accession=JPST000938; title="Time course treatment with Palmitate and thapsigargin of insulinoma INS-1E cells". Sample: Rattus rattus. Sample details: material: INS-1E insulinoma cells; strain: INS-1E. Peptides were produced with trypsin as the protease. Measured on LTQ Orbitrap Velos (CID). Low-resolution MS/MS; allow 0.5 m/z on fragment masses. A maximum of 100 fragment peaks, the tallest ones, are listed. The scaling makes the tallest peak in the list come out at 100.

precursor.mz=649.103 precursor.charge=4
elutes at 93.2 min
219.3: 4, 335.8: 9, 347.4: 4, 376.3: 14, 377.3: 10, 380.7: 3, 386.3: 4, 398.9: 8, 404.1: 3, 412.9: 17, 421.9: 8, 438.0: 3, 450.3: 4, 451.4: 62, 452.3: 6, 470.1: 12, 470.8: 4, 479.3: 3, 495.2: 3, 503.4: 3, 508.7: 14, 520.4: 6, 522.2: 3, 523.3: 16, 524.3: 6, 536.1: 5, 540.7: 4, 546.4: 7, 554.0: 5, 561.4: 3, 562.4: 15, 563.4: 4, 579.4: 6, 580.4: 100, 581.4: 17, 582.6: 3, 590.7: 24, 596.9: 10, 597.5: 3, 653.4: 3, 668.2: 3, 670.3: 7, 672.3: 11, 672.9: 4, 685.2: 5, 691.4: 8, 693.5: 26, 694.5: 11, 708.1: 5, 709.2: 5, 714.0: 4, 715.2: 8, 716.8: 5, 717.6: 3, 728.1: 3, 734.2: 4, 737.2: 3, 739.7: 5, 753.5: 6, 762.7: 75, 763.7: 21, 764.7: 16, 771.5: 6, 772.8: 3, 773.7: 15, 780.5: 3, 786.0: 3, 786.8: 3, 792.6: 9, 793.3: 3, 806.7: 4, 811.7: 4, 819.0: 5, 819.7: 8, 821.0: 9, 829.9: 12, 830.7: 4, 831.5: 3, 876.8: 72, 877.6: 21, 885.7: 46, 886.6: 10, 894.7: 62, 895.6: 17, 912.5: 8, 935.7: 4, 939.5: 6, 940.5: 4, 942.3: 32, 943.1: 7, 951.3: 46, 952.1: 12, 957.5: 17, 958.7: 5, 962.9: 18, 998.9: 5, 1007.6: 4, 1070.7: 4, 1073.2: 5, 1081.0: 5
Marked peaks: y1 +K[iTRAQ8plex] at 451.4; y2 +E at 580.4; y3 +L at 693.5; y9++ at 714.0; y12++ +DLP at 876.8; y14++ +TA at 962.9; b1 +[iTRAQ8plex]-A at 376.3; b2 +F at 523.3; b3 +M[Oxidation] at 670.3; b3++ at 335.8; b4 +T at 771.5; b5++ +A at 421.9; b13++ at 894.7; b14++ +L at 951.3; y2-H2O at 562.4; b13-H2O++ at 885.7; b14-H2O++ at 942.3; y10++ or b11++ at 762.7; b6 or y5 at 957.5; y1 13C at 452.3; b2 13C at 524.3; y2 13C at 581.4; y3 13C at 694.5
Likeliest peptide: [iTRAQ8plex]-AFM[Oxidation]TADLPNELIELLEK[iTRAQ8plex], carrying a sodium ion in place of a proton (+21.982 Da) at an undetermined site (prob. 0.90)
Protein match: Clathrin heavy chain 1 (Cltc, P11442) | Precursor neutral mass: 2592.383 Da